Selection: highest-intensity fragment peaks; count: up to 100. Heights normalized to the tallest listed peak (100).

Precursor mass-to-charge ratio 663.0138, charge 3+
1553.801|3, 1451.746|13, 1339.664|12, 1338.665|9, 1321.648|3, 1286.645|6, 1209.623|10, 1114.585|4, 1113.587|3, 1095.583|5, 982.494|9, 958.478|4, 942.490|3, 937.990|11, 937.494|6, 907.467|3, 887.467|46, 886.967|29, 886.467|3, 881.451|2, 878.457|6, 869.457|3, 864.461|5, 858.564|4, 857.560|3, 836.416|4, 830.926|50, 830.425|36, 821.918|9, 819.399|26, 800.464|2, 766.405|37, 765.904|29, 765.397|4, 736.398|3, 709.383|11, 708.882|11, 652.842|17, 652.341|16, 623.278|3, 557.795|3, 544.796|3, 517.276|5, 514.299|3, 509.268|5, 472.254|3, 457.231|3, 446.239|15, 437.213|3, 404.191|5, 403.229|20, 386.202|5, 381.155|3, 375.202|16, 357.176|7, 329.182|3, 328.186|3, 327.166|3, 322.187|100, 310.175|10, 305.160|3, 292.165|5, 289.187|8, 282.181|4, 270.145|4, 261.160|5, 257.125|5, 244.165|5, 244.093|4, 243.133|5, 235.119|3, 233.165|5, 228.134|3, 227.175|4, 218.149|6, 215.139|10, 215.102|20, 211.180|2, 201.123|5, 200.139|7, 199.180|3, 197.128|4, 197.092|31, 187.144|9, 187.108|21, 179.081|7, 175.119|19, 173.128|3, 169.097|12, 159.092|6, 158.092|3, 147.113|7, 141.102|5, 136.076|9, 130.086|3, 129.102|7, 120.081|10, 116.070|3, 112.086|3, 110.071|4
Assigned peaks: imm(R-NH3) = 112.086, imm(F) = 120.081, y1-NH3 = 158.092, y1 = 175.119, a2 = 187.108, internal-TL-CO = 187.144, b2-H2O = 197.092, internal-PV = 197.128, internal-NI-CO = 200.139, b2 = 215.102, internal-TL = 215.139, internal-NI = 228.134, internal-LE = 243.133, internal-EN = 244.093, y2-NH3 = 305.160, b3-H2O = 310.175, y2 = 322.187, b3 = 328.186, internal-NIT = 329.182, internal-LEN = 357.176, y3 = 437.213, b4 = 457.231, y9++ = 544.796, y5 = 623.278, y11++ = 652.341, y11++ isotope = 652.842, y12++ = 708.882, y12++ isotope = 709.383, y13++ = 765.904, y13++ isotope = 766.405, y7 = 819.399, y14-NH3++ = 821.918, y14++ = 830.425, y14++ isotope = 830.926, y15-NH3++ = 878.457, y15++ = 886.967, y15++ isotope = 887.467, y16++ = 937.494, y16++ isotope = 937.990, y8-NH3 = 958.478, y11-NH3 = 1286.645
Candidate peptides:
#1 [+42.0106]-ATLENITNLRPVGEDFR - 99%
Formula: C86H139N25O29 | Theoretical neutral mass: 1986.0171 Da | Error: +1.3 ppm | Explained intensity: 66% | Bond coverage: 12 of 16 | Protein's organism: Homo sapiens

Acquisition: The sample analysed here came from Homo sapiens. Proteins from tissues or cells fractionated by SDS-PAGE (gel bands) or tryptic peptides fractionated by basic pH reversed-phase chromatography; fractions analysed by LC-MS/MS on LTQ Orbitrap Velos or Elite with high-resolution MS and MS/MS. Conditions of this sample: clinical group: histologically normal; time: adult; material: testis; extract: SDS-PAGE gel protein fractionation; method: gel fractionation, LTQ Orbitrap Elite; fraction: 21. Protease for the digest: trypsin. Ions fragmented via HCD.